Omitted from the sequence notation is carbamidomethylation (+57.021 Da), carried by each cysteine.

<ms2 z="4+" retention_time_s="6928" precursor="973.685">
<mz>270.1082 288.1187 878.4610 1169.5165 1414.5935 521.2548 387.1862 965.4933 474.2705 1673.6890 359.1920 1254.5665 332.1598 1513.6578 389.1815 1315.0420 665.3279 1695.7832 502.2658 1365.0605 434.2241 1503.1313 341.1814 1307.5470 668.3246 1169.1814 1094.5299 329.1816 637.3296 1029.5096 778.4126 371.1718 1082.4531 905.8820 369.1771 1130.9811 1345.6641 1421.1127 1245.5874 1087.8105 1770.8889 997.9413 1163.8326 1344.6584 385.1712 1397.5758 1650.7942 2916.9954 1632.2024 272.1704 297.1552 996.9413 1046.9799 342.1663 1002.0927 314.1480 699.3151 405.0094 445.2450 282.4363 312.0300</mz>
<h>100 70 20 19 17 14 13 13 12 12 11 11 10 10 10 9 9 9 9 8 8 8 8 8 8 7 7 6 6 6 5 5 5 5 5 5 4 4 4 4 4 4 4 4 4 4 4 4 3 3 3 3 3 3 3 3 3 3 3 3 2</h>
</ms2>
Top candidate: GTEVPFSGIYLNHSEVGMYHCVCCESPLFSSEAK, 99%
Mods: only the fixed ones; Molecular formula: C169H251N43O55S4; Matched intensity: 74%; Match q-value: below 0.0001; Order not fixed by the main ion series: G1-E3, P5-F6, S7-I9, L11-N12, H13-E15, V16-Y19, P27-L28, S31-K34
What each peak is: {"y4": 434.2241, "y5": 521.2548, "y6": 668.3246, "y8": 878.4610, "y9": 965.4933, "y10": 1094.5299, "y11": 1254.5665, "y12": 1414.5935, "y13": 1513.6578, "y14": 1673.6890, "y15(2+)": 905.8820, "y19(2+)": 1130.9811, "y22(2+)": 1307.5470, "y24(2+)": 1421.1127, "y25(3+)": 1002.0927, "y28(3+)": 1087.8105, "y30(3+)": 1169.1814, "b3": 288.1187, "b4": 387.1862, "y3-H2O": 329.1816, "y12-NH3": 1397.5758, "b3-H2O": 270.1082, "b4-H2O": 369.1771, "a4": 359.1920, "int PFS-H2O": 314.1480, "int PFS": 332.1598, "int PFSG": 389.1815, "int SPLF": 445.2450, "int PFSGI": 502.2658, "int PFSGIY": 665.3279, "y30(3+) M+1": 1169.5165}

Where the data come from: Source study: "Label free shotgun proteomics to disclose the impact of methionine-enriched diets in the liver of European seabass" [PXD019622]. Derived from Dicentrarchus labrax. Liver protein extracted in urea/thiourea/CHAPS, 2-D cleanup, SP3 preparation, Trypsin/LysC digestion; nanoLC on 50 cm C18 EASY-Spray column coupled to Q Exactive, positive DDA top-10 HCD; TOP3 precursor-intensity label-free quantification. Recorded for this sample: material: liver; time: 85 days of feeding. Proteolysis: trypsin. Measured on Q Exactive.